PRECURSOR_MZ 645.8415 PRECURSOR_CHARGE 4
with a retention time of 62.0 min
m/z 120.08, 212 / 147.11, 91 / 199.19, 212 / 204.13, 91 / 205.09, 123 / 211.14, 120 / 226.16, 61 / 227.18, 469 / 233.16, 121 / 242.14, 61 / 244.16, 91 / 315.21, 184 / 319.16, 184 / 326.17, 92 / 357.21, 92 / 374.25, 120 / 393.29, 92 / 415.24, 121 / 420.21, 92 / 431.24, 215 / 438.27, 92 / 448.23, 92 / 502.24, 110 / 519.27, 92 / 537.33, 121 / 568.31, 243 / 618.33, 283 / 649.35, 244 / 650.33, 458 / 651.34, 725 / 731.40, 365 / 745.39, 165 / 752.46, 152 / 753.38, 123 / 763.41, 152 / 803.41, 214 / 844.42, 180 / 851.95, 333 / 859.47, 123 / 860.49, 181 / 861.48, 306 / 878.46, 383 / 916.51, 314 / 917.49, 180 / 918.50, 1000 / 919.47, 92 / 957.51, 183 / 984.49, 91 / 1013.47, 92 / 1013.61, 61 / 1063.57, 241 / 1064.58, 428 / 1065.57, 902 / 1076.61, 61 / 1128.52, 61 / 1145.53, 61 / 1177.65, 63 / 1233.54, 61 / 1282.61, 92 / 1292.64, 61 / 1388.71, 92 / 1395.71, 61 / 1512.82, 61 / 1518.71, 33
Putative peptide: KGDFVALFPPLIHNDPEIFDAPK
Conf.: confident, 99%
Lower-ranked matches: nothing close
Calculated monoisotopic mass: 2579.3424 Da
Precursor error: -2.1 ppm
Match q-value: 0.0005
Precursor neutral mass: 2579.337 Da
Peak assignments:
m/z 120.08, 212 [F immonium] / 147.11, 91 [y(1)] / 199.19, 212 [?] / 204.13, 91 [?] / 205.09, 123 [?] / 211.14, 120 [?] / 226.16, 61 [y(2)-18] / 227.18, 469 [?] / 233.16, 121 [?] / 242.14, 61 [?] / 244.16, 91 [y(2)] / 315.21, 184 [y(3)] / 319.16, 184 [?] / 326.17, 92 [?] / 357.21, 92 [b(7)-18^2+] / 374.25, 120 [?] / 393.29, 92 [?] / 415.24, 121 [?] / 420.21, 92 [?] / 431.24, 215 [b(8)-17^2+] / 438.27, 92 [?] / 448.23, 92 [b(4)] / 502.24, 110 [?] / 519.27, 92 [?] / 537.33, 121 [?] / 568.31, 243 [y(15)^3+] / 618.33, 283 [b(6)] / 649.35, 244 [?] / 650.33, 458 [?] / 651.34, 725 [?] / 731.40, 365 [b(7)] / 745.39, 165 [?] / 752.46, 152 [?] / 753.38, 123 [?] / 763.41, 152 [?] / 803.41, 214 [y(14)^2+] / 844.42, 180 [?] / 851.95, 333 [y(15)^2+] / 859.47, 123 [?] / 860.49, 181 [b(8)-18] / 861.48, 306 [?] / 878.46, 383 [b(8)] / 916.51, 314 [y(8)] / 917.49, 180 [?] / 918.50, 1000 [?] / 919.47, 92 [?] / 957.51, 183 [b(9)-18] / 984.49, 91 [?] / 1013.47, 92 [y(9)-18] / 1013.61, 61 [?] / 1063.57, 241 [?] / 1064.58, 428 [?] / 1065.57, 902 [?] / 1076.61, 61 [?] / 1128.52, 61 [y(10)-17] / 1145.53, 61 [y(10)] / 1177.65, 63 [?] / 1233.54, 61 [?] / 1282.61, 92 [y(11)] / 1292.64, 61 [?] / 1388.71, 92 [?] / 1395.71, 61 [y(12)] / 1512.82, 61 [?] / 1518.71, 33 [?]

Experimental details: Proteins were cut into peptides with trypsin.